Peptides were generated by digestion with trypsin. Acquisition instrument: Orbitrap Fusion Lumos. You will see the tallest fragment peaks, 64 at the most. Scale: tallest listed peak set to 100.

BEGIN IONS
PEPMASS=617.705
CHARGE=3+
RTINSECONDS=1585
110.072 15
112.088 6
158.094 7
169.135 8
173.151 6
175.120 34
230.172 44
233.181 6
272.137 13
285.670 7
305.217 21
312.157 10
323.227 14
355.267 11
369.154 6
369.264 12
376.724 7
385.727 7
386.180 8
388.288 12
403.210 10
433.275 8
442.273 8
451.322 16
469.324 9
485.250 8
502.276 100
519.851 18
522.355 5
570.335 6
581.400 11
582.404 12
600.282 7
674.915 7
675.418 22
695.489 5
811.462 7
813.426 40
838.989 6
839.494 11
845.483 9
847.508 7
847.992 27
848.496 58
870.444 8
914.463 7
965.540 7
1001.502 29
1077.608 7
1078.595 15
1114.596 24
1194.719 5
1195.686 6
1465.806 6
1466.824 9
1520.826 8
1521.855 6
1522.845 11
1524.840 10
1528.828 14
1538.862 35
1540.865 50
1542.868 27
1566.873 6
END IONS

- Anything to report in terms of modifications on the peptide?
  Yes, the following: a TMTpro tag on the N-terminus and a TMTpro tag on K1.

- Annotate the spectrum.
  y(1) +R 175.120 | y(3) +NN 403.210 | y(4) +V 502.276 | y(7) +PVD 813.426 | y(8) +T 914.463 | y(9) +S 1001.502 | y(10) +I 1114.596 | b(1)²⁺ +[TMTpro]-K[TMTpro] 369.264 | b(3)²⁺ +IS 469.324 | b(4)²⁺ +T 519.851 | b(7)²⁺ +PVD 675.418 | b(10)²⁺ +VNN 838.989 | y(1)-NH3 158.094 | y(2)-NH3 272.137 | y(3)-NH3 386.180 | y(4)-NH3 485.250 | y(5)-NH3 600.282 | internal PVD 312.157 | Imm-R-NH3 112.088 | whole tag 305.217 | b(10)²⁺+i 839.494

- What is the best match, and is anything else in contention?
  [TMTpro]-K[TMTpro]ISTPVDVNNR, 99%